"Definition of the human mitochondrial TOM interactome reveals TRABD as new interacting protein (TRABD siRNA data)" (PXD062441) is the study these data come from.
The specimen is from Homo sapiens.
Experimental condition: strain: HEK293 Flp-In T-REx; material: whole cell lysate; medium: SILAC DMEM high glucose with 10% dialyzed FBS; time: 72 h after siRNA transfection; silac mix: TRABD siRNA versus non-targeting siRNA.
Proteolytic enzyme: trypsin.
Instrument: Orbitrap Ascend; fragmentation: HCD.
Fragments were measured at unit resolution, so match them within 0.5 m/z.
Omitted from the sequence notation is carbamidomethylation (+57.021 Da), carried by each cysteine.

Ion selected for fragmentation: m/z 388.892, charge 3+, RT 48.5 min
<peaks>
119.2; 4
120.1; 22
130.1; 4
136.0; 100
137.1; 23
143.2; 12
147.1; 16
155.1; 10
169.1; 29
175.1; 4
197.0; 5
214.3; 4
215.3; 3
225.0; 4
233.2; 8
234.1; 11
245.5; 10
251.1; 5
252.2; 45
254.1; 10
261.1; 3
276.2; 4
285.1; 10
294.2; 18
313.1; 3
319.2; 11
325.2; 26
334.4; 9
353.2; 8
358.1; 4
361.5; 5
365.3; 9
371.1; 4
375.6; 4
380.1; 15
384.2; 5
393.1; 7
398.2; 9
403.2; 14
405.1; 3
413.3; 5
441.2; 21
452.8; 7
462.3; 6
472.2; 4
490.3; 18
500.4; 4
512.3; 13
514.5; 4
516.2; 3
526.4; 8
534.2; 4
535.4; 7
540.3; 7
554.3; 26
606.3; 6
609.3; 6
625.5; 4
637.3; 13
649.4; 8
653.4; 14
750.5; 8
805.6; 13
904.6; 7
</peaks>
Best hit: YPVGVHFLPK[Label:13C(6)15N(2)] [99%]
Cleavages seen: 7 of 9
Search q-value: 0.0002
Protein match: Adenosylhomocysteinase (AHCY, P23526)
Taxon: Homo sapiens
Measured neutral mass: 1163.654 Da
Peak labels: immonium F at 120.1; immonium Y at 136.0; y1 at 155.1; a2 at 233.2; y2-H2O at 234.1; y2 at 252.2; b2 at 261.1; y5++ at 325.2; y3 at 365.3; y7++ at 403.2; y8++ at 452.8; y4 at 512.3; b5 at 516.2; y5 at 649.4; b6 at 653.4; y7 at 805.6; y8 at 904.6